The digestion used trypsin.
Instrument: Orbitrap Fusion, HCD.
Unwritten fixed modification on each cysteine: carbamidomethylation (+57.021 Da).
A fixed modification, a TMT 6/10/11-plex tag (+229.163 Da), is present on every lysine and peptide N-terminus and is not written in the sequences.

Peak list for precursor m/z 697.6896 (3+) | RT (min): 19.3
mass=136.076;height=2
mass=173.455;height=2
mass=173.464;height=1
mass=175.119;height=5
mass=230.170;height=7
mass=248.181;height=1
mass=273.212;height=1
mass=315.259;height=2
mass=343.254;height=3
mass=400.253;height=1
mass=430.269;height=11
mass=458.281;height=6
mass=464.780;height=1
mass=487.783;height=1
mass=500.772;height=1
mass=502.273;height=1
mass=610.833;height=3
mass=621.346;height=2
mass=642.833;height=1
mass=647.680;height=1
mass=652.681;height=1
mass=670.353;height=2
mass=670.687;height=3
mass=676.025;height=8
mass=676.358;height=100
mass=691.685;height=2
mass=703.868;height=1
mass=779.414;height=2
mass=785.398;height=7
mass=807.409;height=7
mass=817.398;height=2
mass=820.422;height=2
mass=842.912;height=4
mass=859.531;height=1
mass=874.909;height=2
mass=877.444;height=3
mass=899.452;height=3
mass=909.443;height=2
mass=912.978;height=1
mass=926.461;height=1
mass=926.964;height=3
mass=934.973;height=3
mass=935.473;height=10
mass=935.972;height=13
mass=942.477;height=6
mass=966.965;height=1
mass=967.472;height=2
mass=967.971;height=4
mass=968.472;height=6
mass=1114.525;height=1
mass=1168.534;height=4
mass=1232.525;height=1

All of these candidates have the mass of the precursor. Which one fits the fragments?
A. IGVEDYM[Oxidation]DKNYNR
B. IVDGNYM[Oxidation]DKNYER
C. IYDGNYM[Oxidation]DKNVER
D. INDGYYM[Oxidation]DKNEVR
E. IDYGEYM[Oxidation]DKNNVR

(E)

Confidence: 0.99
Identified fragments: y1 at 175.119 | y4 at 502.273 | y5 at 859.531 | y5++ at 430.269 | y6++ at 487.783 | y8++ at 642.833 | y11++ at 817.398 | y12++ at 874.909 | b1 at 343.254 | b2 at 458.281 | b3 at 621.346 | b5 at 807.409 | b8 at 1232.525 | b11++ at 909.443 | y8-CH4SO++ at 610.833 | y11-CH4SO++ at 785.398 | y12-CH4SO++ at 842.912 | b8-CH4SO at 1168.534 | a1 at 315.259 | a5 at 779.414 | precursor-CH4SO+++ at 676.358 | precursor-H2O+++ at 691.685 | imm. Y at 136.076 | tag ion at 230.170